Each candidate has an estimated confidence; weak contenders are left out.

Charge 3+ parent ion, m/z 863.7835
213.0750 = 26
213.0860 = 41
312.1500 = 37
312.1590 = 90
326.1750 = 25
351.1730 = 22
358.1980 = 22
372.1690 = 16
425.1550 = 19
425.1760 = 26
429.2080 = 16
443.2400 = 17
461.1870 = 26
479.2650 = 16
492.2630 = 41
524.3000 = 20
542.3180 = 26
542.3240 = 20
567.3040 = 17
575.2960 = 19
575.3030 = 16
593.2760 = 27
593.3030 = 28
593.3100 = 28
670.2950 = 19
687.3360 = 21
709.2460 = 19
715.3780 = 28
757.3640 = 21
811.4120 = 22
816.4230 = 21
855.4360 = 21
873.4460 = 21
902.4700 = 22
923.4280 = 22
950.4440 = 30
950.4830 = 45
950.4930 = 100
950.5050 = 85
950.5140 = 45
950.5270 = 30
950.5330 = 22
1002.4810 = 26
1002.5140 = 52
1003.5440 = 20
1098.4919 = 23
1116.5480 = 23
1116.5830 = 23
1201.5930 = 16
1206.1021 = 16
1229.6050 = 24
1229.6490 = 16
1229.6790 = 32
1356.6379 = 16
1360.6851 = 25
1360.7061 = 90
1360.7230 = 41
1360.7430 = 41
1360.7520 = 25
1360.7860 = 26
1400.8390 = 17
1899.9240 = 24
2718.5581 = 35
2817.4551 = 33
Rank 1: ITEVVTTEENIPDVVPGSHLTPIE (confidence 90%)
Formula: C114H185N27O41
Monoisotopic mass: 2588.3221 Da
Matched intensity: 27%
Bonds covered: 7 of 23
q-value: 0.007
Protein match: Interferon gamma receptor 1 (IFNGR1, P15260)
Taxon: Homo sapiens
Observed mass: 2588.329 Da
Order not fixed by the main ion series: I1-V5, T6-E8, P12-V15, P16-T21, P22-E24
Peak labels:
213.0750 = 26 = unknown
213.0860 = 41 = unknown
312.1500 = 37 = unknown
312.1590 = 90 = unknown
326.1750 = 25 = b3-H2O
351.1730 = 22 = unknown
358.1980 = 22 = y3
372.1690 = 16 = unknown
425.1550 = 19 = unknown
425.1760 = 26 = unknown
429.2080 = 16 = unknown
443.2400 = 17 = unknown
461.1870 = 26 = internal-TTEE
479.2650 = 16 = unknown
492.2630 = 41 = unknown
524.3000 = 20 = b5-H2O
542.3180 = 26 = b5
542.3240 = 20 = unknown
567.3040 = 17 = unknown
575.2960 = 19 = unknown
575.3030 = 16 = unknown
593.2760 = 27 = unknown
593.3030 = 28 = internal-PGSHLT
593.3100 = 28 = unknown
670.2950 = 19 = unknown
687.3360 = 21 = unknown
709.2460 = 19 = unknown
715.3780 = 28 = unknown
757.3640 = 21 = unknown
811.4120 = 22 = unknown
816.4230 = 21 = unknown
855.4360 = 21 = b8-H2O
873.4460 = 21 = b8
902.4700 = 22 = unknown
923.4280 = 22 = unknown
950.4440 = 30 = unknown
950.4830 = 45 = unknown
950.4930 = 100 = y9
950.5050 = 85 = unknown
950.5140 = 45 = unknown
950.5270 = 30 = unknown
950.5330 = 22 = unknown
1002.4810 = 26 = unknown
1002.5140 = 52 = b9
1003.5440 = 20 = unknown
1098.4919 = 23 = unknown
1116.5480 = 23 = b10
1116.5830 = 23 = b21(2+)
1201.5930 = 16 = unknown
1206.1021 = 16 = unknown
1229.6050 = 24 = b11
1229.6490 = 16 = unknown
1229.6790 = 32 = unknown
1356.6379 = 16 = unknown
1360.6851 = 25 = unknown
1360.7061 = 90 = y13
1360.7230 = 41 = unknown
1360.7430 = 41 = unknown
1360.7520 = 25 = unknown
1360.7860 = 26 = unknown
1400.8390 = 17 = unknown
1899.9240 = 24 = unknown
2718.5581 = 35 = unknown
2817.4551 = 33 = unknown

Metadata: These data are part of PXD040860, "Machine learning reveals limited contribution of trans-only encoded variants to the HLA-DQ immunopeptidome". Species of origin: Homo sapiens. HLA-DQ-bound peptides were purified with an HLA-DQ-specific antibody from 16 HLA-homozygous B lymphoblastoid cell lines covering 14 frequent HLA-DQ molecules. The data were used to train and evaluate a peptide presentation predictor and to test whether trans-only HLA-DQ alpha/beta variants contribute to the HLA-DQ immunopeptidome. Each cell line's eluate was fractionated by reversed-phase HPLC, and each fraction was run separately. Sample details: run type: fraction series; strain: IHW09093; material: HLA-homozygous B lymphoblastoid cells; medium: RPMI with 15% fetal bovine serum and sodium pyruvate; extract: HLA-DQ-bound peptides (SPVL3 antibody affinity eluate); fraction: RP-HPLC fraction 23. No enzymatic digestion preceded the measurement of these peptides. The mass spectrometer was TripleTOF 5600.